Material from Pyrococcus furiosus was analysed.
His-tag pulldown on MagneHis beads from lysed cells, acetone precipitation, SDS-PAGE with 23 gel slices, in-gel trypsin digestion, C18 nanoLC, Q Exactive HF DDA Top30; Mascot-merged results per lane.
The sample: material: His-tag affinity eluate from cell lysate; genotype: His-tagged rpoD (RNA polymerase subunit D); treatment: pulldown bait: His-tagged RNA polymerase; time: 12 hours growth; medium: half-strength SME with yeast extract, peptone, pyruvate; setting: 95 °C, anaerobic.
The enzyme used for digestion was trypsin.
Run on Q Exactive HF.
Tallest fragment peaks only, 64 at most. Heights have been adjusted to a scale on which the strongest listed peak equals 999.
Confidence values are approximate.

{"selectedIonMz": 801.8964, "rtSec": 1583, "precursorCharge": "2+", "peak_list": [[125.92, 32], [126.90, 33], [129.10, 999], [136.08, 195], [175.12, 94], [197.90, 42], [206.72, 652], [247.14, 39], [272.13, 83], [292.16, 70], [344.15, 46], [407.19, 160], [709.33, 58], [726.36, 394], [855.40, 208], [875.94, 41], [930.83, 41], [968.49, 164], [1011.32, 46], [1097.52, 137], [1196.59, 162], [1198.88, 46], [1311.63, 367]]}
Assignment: YKDVEIEPYYQR (99%)
PTMs: none
Formula: C74H107N17O23
Monoisotopic mass: 1601.7726 Da
Precursor mass error: +3.5 ppm
Intensity explained: 49%
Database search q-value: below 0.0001
Protein: CBS domain-containing protein (PFDSM3638_09190, A0A5C0XRM8)
Interpreted peaks: 175.12 y1 | 726.36 y5 | 855.40 y6 | 968.49 y7 | 1097.52 y8 | 1196.59 y9 | 1311.63 y10 | 292.16 b2 | 407.19 b3 | 709.33 y5-NH3 | 136.08 Y immonium